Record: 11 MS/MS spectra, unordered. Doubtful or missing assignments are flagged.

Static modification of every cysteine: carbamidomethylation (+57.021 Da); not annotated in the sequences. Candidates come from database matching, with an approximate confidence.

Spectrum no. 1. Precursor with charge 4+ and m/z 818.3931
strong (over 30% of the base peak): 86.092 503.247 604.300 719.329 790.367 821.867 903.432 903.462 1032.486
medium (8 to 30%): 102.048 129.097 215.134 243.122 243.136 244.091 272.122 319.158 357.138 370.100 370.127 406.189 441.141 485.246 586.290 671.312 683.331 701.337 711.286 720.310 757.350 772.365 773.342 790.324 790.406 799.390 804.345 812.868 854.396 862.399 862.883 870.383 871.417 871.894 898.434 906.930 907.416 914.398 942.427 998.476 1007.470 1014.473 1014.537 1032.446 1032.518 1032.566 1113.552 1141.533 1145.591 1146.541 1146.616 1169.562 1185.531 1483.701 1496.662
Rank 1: EEGGENLDQAREDAQVAAEILEIADTPSGDK
How sure: 0.90
Chemical formula: C134H216N38O57
Matched intensity: 39%
Organism: Homo sapiens
Order not shown by the fragments: E1-A18, E19-L21, G29-K31
Peak assignments: y5 = 503.247; y8 = 790.367; y6 = 604.300; y7 = 719.329; y10 = 1032.486; y9 = 903.432; b18(2+) = 942.427; b7-H2O = 711.286; y3 = 319.158; int(QARE) = 485.246; y10-H2O = 1014.473; b29-NH3(2+) = 1496.662; y6-H2O = 586.290; y4 = 406.189; b16-NH3(2+) = 862.883; y8-NH3 = 773.342; y5-H2O(2+) = 243.122

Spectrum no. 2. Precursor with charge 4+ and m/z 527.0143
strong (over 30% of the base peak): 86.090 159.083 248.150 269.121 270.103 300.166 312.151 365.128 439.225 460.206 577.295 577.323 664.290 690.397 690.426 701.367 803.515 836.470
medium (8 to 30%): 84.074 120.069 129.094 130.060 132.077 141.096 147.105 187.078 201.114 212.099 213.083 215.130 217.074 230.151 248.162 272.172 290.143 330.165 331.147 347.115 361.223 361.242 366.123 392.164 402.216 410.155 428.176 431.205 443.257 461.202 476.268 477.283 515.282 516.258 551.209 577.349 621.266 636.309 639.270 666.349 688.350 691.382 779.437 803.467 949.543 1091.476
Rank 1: IWCFGPDGTGPNILTDITK
How sure: 0.99
Chemical formula: C95H145N23O29S
Matched intensity: 32%
Organism: Homo sapiens
Order not shown by the fragments: I1-W2, F4-G5, P6-G10, P11-I13, T18-K19
Peak assignments: y5 = 577.323; b3 = 460.206; y6 = 690.397; b2 = 300.166; b5 = 664.290; int(CFG) = 365.128; b10 = 1091.476; y3 = 361.242; int(WCFG) = 551.209; y2 = 248.162; y4 = 476.268; a2 = 272.172; y2-H2O = 230.151; int(LTD) = 330.165; int(PDGTG) = 428.176

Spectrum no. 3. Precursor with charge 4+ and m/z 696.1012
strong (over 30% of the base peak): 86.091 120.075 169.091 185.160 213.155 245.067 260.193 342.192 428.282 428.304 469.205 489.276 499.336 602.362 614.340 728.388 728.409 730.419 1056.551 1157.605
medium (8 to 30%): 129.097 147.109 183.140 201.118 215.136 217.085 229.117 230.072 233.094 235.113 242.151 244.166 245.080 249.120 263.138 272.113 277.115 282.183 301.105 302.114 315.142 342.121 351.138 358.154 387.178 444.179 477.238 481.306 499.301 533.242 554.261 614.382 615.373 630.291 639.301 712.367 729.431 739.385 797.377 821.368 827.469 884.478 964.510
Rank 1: IVEFLQSFDEITAMTGDGVNDAPALK
How sure: 0.90
Chemical formula: C123H193N29O42S
Matched intensity: 27%
Organism: Homo sapiens
Order not shown by the fragments: I1-F4, S7-F8, D9-T15, G16-D17, D21-A22, P23-A24, L25-K26
Peak assignments: y7 = 728.388; y4 = 428.282; b6 = 730.419; y11 = 1056.551; b4 = 489.276; y2 = 260.193; b5 = 602.362; y6 = 614.340; int(PAL) = 282.183; y8 = 827.469; b8 = 964.510; y9 = 884.478

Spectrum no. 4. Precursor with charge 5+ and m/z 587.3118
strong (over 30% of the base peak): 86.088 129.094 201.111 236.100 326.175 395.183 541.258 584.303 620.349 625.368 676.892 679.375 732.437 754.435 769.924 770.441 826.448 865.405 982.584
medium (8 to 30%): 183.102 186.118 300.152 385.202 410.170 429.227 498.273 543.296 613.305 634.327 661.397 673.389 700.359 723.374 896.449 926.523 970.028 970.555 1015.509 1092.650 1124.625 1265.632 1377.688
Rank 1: GDIPDLSQAPSSLLDALEQHLASLEGKK
How sure: 0.90
Chemical formula: C127H210N34O45
Matched intensity: 33%
Organism: Homo sapiens
Order not shown by the fragments: G1-A9, S12-L14, D15-A16, E18-Q19, H20-L21, S23-K28
Peak assignments: y19(3+) = 679.375; y14(2+) = 769.924; y7 = 732.437; int(DIP) = 326.175; y11(2+) = 620.349; y9 = 982.584; y12(2+) = 676.892; y17(2+) = 926.523; y6 = 661.397; y10-H2O = 1092.650; y18(2+) = 970.028; b14-NH3 = 1377.688

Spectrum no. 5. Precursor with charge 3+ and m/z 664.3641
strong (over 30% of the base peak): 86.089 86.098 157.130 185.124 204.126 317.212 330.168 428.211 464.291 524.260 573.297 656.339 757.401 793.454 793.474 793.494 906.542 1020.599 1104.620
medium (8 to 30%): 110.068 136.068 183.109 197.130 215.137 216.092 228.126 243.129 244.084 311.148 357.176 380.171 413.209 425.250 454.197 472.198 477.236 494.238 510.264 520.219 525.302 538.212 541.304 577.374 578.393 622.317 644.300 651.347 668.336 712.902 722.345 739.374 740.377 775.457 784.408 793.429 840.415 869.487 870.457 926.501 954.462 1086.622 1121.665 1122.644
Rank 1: AIENIDTLTNLESLFLGK
How sure: 0.90
Chemical formula: C89H147N21O30
Matched intensity: 34%
Organism: Homo sapiens
Order not shown by the fragments: A1-N4, T7-L8, E12-S13, L16-K18
Peak assignments: y7 = 793.454; y9 = 1020.599; y4 = 464.291; y3 = 317.212; immonium L/I = 86.098; y8 = 906.542; y10-NH3 = 1104.620; b6 = 656.339; int(IDT) = 330.168; b4 = 428.211; b5 = 541.304; b8 = 870.457; b9-NH3 = 954.462; b7-H2O = 739.374; y5 = 577.374; int(ESLF) = 477.236

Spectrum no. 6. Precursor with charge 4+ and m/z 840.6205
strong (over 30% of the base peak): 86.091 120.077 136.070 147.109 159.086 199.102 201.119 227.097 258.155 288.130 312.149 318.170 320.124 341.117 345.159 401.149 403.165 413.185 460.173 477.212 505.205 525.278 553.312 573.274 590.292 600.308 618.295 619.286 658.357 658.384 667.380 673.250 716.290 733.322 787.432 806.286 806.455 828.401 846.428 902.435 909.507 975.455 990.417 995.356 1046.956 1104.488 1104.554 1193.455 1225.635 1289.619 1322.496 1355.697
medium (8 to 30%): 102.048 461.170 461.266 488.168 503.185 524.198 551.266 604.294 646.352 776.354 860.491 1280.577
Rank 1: NADGFIDLEEYIGDMYSHDGNTDEPEWVK
How sure: 0.90
Chemical formula: C147H207N35O54S
Matched intensity: 27%
Organism: Homo sapiens
Order not shown by the fragments: N1-F5, L8-E9, G13-T22, D23-E24, P25-K29
Peak assignments: y5 = 658.357; int(PEW) = 413.185; y17(2+) = 990.417; b6 = 618.295; b7 = 733.322; b5 = 505.205; b10 = 1104.488; a5 = 477.212; b8-H2O = 828.401; y18(2+) = 1046.956; int(NTDE) = 460.173; b7-NH3 = 716.290; y7 = 902.435; b4-NH3 = 341.117; b9 = 975.455

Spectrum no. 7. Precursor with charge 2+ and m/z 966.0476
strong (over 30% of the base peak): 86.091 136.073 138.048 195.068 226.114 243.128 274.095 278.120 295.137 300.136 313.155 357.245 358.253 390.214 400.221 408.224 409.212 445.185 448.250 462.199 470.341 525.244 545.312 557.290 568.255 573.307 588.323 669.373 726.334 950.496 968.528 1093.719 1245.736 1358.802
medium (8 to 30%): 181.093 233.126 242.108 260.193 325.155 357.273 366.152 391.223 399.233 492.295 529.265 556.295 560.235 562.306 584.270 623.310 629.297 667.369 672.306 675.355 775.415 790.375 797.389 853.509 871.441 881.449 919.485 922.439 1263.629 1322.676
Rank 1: NPTLFIFAENDVVIPLK isolated at M+1
How sure: 0.50
Close rivals: HGRPGIGATHSSRFIPLK [0.10]; other [0.40]
Peak assignments for the leading candidate: b4-NH3 = 409.212; b3-H2O = 295.137; y3 = 357.245; b4-H2O = 408.224; b6-NH3 = 669.373; int(FAEN) = 462.199; y4 = 470.341; b3 = 313.155; b5 = 573.307; a5 = 545.312; y2 = 260.193

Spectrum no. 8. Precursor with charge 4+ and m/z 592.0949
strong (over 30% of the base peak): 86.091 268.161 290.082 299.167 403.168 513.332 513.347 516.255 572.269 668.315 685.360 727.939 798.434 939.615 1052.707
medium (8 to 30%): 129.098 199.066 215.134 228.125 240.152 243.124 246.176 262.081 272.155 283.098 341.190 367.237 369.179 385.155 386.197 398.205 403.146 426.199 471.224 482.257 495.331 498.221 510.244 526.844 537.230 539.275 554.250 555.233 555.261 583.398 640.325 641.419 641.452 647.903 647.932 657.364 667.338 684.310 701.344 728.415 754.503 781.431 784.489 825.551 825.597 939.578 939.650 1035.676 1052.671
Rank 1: TGLENGILLCELLNAIKPGLVK
How sure: 0.90
Chemical formula: C106H185N27O31S
Matched intensity: 29%
Organism: Homo sapiens
Order not shown by the fragments: T1-L3, E4-G6, L9-C10, A15-K17, P18-K22
Peak assignments: y5 = 513.347; y9 = 939.615; b8 = 798.434; b7 = 685.360; b6 = 572.269; b7-NH3 = 668.315; b7-H2O = 667.338; b6-NH3 = 555.233; y10(2+) = 526.844; y8 = 825.551; y11(2+) = 583.398; b5-NH3 = 498.221; b6-H2O = 554.250; y12(2+) = 647.903; y10-NH3 = 1035.676; y10 = 1052.671; b3 = 272.155

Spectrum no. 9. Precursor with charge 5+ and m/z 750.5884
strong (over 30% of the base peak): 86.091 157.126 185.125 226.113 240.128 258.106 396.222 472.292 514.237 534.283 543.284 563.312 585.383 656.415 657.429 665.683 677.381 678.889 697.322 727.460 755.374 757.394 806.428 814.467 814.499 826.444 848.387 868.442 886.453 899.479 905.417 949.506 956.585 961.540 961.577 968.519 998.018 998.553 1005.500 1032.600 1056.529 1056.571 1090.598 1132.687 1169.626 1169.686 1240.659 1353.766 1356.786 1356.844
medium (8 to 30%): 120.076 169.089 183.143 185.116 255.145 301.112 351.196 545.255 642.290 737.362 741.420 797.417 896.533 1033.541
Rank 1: DGQEGPIGPPGPQGEQGVEGAPAAPVPQVAFSAALSLPR
How sure: 0.90
Chemical formula: C165H258N46O54
Matched intensity: 21%
Organism: Homo sapiens
Order not shown by the fragments: D1-Q3, E4-I7, G8-A21, P22-V26, P27-V29, S36-R39
Peak assignments: y4 = 472.292; y10 = 1032.600; y13(2+) = 678.889; b7 = 697.322; y9 = 961.540; y8 = 814.467; y7 = 727.460; y13 = 1356.786; y5 = 585.383; y6 = 656.415; b3 = 301.112; y2-NH3 = 255.145; y18(2+) = 896.533

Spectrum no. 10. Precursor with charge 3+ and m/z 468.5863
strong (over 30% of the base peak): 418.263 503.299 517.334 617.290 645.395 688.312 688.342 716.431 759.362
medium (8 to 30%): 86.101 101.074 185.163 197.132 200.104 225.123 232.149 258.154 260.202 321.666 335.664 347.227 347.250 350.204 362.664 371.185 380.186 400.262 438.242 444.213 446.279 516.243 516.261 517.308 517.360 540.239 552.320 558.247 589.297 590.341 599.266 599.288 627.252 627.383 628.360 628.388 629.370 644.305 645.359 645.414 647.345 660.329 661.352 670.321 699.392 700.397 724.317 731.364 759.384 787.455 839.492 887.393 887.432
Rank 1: TREETAAQVASLK
How sure: 0.99
Chemical formula: C58H102N18O22
Matched intensity: 49%
Organism: Homo sapiens
Order not shown by the fragments: T1-R2, L12-K13
Peak assignments: y5 = 517.334; y6 = 645.395; y7 = 716.431; b5 = 617.290; y4 = 418.263; b7 = 759.362; b4 = 516.243; b8 = 887.432; y3 = 347.227; b8(2+) = 444.213; b6-H2O(2+) = 335.664; b5-H2O = 599.288; y6-NH3 = 628.360; b7(2+) = 380.186; a7 = 731.364; int(AQ) = 200.104; y8 = 787.455; y7-NH3(2+) = 350.204; y4-H2O = 400.262; y6-H2O = 627.383; y2 = 260.202; b7-H2O(2+) = 371.185; b6-H2O = 670.321; b2 = 258.154; a5 = 589.297; y7-NH3 = 699.392

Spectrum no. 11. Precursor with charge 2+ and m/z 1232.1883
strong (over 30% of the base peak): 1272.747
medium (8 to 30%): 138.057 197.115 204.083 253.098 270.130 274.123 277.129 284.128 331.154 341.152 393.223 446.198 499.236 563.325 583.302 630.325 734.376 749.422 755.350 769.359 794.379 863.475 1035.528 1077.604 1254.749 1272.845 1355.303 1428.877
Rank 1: WTAISALEYGVPVTLIGEAVFAR
How sure: 0.60
Close rivals: other [0.40]
Peak assignments: y12 = 1272.747; y3 = 393.223; b6 = 630.325; y5 = 563.325; b9 = 1035.528

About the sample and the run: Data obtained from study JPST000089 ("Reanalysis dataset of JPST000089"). The sample was obtained from Homo sapiens. Fibroblast protein digest analysed without prefractionation on a 2 m monolithic silica C18 capillary column, TripleTOF 5600; searched with ProteinPilot, X!Tandem and Comet against UniProt/Swiss-Prot human, 1% FDR by target-decoy. Protein cleavage by trypsin. The mass spectrometer used for acquisition was TripleTOF 5600.